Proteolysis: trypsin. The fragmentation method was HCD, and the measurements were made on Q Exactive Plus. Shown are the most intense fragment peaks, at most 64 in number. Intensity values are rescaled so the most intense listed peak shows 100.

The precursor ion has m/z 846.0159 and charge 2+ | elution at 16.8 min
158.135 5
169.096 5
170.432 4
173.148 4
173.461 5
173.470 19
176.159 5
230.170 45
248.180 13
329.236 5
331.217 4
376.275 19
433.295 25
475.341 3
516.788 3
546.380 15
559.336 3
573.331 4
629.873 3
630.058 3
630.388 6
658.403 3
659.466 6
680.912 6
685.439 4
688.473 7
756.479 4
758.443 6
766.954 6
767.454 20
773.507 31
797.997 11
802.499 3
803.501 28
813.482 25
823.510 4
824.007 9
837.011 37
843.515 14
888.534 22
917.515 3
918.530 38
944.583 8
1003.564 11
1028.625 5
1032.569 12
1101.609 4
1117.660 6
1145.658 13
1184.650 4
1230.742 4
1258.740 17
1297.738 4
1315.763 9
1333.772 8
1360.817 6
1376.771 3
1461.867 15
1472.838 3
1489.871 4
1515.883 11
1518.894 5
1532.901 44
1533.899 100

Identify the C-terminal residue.
It is lysine (K).

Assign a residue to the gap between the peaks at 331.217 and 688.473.
The gap is 357.256, which matches lysine (K) with a TMT 6/10/11-plex tag, residue mass 357.258.

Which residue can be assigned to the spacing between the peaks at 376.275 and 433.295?
The step is 57.020; glycine (G) has residue mass 57.021 and matches it.

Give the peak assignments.
376.28 y1, 433.30 y2, 546.38 y3, 659.47 y4, 773.51 y5, 888.53 y6, 1003.56 y7, 1360.82 y8, 680.91 y8++, 331.22 b1, 688.47 b2, 803.50 b3, 918.53 b4, 1032.57 b5, 516.79 b5++, 1145.66 b6, 573.33 b6++, 1258.74 b7, 629.87 b7++, 1315.76 b8, 756.48 y5-NH3, 1297.74 b8-H2O, 1117.66 a6, 1230.74 a7, 837.01 prec-H2O++, 230.17 tag ion

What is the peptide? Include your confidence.
[TMT6plex]-TK[TMT6plex]DN[Deamidated]NLLGK[TMT6plex], 0.99

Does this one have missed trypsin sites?
Uncut after K2; total 1.

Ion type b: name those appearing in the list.
b1, b2, b3, b4, b5, b6, b7 and b8.